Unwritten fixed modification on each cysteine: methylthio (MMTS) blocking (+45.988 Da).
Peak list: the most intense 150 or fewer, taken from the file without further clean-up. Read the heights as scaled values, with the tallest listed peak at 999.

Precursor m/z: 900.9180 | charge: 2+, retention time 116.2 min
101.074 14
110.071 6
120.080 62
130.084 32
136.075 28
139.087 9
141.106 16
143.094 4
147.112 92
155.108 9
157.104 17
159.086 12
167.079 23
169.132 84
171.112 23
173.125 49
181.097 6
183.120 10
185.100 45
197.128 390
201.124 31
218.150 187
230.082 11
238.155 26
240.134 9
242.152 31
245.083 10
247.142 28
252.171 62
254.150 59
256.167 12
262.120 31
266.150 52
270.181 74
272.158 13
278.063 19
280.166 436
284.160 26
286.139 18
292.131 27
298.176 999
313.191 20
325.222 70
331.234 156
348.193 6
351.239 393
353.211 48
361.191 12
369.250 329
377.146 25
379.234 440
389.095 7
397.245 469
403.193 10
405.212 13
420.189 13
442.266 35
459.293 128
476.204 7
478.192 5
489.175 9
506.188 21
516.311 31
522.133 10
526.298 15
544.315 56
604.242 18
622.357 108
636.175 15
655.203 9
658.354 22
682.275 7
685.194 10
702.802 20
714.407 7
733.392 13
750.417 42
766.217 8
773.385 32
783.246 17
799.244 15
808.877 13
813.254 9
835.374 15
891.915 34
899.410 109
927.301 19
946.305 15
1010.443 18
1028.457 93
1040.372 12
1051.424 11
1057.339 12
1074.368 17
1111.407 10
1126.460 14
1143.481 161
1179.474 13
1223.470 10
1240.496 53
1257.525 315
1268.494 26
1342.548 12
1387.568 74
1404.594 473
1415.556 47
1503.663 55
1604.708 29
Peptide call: [+26.0157]-LGTVFNDECQYQLAK
Confidence in the match: 85%
Alternatives: something unlisted (prob. 15%)
Mods: an acetaldehyde adduct on the N-terminus
Monoisotopic mass: 1799.8222 Da
Precursor mass error: -0.4 ppm
Matched intensity: 79%
Cleavages seen: 12 of 14
Measured neutral mass: 1799.821 Da
Ion assignments: Imm-F at 120.080, y1-NH3 at 130.084, Imm-Y at 136.075, y1 at 147.112, a2 at 169.132, b2 at 197.128, y2-NH3 at 201.124, y2 at 218.150, internal QL at 242.152, internal VF at 247.142, internal FN at 262.120, a3 at 270.181, internal CQ at 278.063, b3-H2O at 280.166, internal QY at 292.131, b3 at 298.176, y3 at 331.234, internal TVF at 348.193, a4 at 369.250, internal FND at 377.146, b4-H2O at 379.234, b4 at 397.245, internal YQL at 405.212, internal QYQ at 420.189, y4-NH3 at 442.266, y4 at 459.293, internal FNDE at 506.188, internal DECQ at 522.133, b5-H2O at 526.298, b5 at 544.315, y5 at 622.357, b6 at 658.354, y11++ at 702.802, y6-NH3 at 733.392, y6 at 750.417, b7 at 773.385, prec-H2O++ at 891.915, y8-H2O at 1010.443, y8 at 1028.457, b9 at 1051.424, y9-NH3 at 1126.460, y9 at 1143.481, b10 at 1179.474, y10-NH3 at 1240.496, y10 at 1257.525, b11 at 1342.548, y11-NH3 at 1387.568, y11 at 1404.594, y12 at 1503.663, y13 at 1604.708

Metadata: Sample organism: Heligmosomoides polygyrus bakeri. Experimental condition: material: excretory-secretory products; time: L4 stage (6 days post infection). Protein digestion was performed with trypsin. Measured on LTQ Orbitrap Elite.